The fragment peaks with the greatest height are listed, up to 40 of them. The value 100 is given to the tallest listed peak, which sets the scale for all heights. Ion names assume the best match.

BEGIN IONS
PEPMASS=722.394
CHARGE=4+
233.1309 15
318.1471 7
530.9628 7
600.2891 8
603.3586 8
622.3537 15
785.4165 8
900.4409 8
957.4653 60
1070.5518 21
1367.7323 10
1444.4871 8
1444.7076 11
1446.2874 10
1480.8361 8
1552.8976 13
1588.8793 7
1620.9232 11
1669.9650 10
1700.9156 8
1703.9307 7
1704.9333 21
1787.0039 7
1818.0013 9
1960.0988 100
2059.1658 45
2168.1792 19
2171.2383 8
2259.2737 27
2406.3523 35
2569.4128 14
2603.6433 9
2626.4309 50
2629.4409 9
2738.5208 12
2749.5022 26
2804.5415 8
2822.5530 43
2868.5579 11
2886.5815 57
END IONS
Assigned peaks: 622.3537 is y5, 785.4165 is y6, 900.4409 is y7, 957.4653 is y8, 1070.5518 is y9, 1960.0988 is y17, 2059.1658 is y18, 2259.2737 is y20, 2406.3523 is y21, 2569.4128 is y22, 2626.4309 is y23, 318.1471 is b3, 1703.9307 is b15, 1552.8976 is b14-CH4SO, 233.1309 is a2
Peptide matches:
- M(ox)LGYFSLVGLLRLHSLLGDYYQAIK (prob. 0.99)
Modifications: oxidation on M1 | Chemical formula: C136H212N32O35S | Calculated monoisotopic mass: 2885.5514 Da | Matched intensity: 55% | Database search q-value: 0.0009 | Protein match: Eukaryotic translation initiation factor 3 subunit L (Eif3l, Q8QZY1) | Position in protein: 268-292 | Organism: Mus musculus | Precursor neutral mass: 2885.547 Da | Order not shown by the fragments: M1-L2, S6-L7, G9-S15, Y21-K25

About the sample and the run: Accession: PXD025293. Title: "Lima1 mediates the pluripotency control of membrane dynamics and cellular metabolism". Organism(s): Mus musculus. Sample conditions: treatment: proximity-dependent biotinylation of Lima1 interactors; extract: anti-biotin antibody enrichment of biotinylated peptides. Protein cleavage by trypsin. MS used: timsTOF Pro. These are deconvoluted peaks, so an ion of higher charge, the precursor included, can appear at its 1+ m/z.